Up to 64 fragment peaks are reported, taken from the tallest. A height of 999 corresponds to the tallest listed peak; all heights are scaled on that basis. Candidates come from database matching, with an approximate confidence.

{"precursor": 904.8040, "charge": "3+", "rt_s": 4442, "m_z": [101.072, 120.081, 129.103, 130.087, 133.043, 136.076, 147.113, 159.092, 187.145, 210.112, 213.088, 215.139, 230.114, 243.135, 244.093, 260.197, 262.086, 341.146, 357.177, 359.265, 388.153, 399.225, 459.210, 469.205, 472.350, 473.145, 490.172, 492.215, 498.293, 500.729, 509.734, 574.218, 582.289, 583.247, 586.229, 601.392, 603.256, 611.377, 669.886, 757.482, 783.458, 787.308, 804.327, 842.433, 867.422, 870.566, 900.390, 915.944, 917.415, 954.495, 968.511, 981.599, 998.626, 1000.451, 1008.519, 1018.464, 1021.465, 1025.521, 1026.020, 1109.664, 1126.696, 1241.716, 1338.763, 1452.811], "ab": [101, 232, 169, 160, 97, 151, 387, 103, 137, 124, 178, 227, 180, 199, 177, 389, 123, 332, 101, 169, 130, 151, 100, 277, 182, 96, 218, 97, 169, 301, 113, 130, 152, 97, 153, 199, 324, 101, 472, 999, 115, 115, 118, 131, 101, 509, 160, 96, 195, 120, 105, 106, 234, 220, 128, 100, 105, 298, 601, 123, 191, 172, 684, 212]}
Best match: C(+57.02)TNNLTNLTLDNPDQQIGVELVIK, 99%
Modifications: carbamidomethylation on C1
Molecular formula: C115H194N32O41S
Mass error: +3.7 ppm
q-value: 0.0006
From protein: 60 kDa heat shock protein, mitochondrial-like (LOC116296731, A0A6P8HZE9)
Location: 456-479
Measured neutral mass: 2711.390 Da
Interpreted peaks:
| m/z | ion |
|---|---|
| 147.113 | y1 |
| 260.197 | y2 |
| 359.265 | y3 |
| 472.350 | y4 |
| 601.392 | y5 |
| 757.482 | y7 |
| 870.566 | y8 |
| 998.626 | y9 |
| 1241.716 | y11 |
| 1338.763 | y12 |
| 669.886 | y12++ |
| 1452.811 | y13 |
| 262.086 | b2 |
| 490.172 | b4 |
| 603.256 | b5 |
| 129.103 | y1-H2O |
| 130.087 | y1-NH3 |
| 981.599 | y9-NH3 |
| 1109.664 | y10-NH3 |
| 473.145 | b4-NH3 |
| 586.229 | b5-NH3 |
| 133.043 | a1 |
| 187.145 | int LT-CO |
| 213.088 | int PD |
| 215.139 | int LT |
| 243.135 | int EL |
| 244.093 | int DQ |
| 341.146 | int PDQ |
| 399.225 | int IGVE |
| 469.205 | int PDQQ |
| 582.289 | int PDQQI |
| 101.072 | Imm-Q |

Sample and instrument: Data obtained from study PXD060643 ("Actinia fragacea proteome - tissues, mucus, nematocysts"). The sample originates from Actinia fragacea. Sample conditions: extract: SDT buffer protein extract, trypsin digest. The protein sample was treated with trypsin for digestion. Instrument used: Q Exactive HF. Fragmentation used: HCD.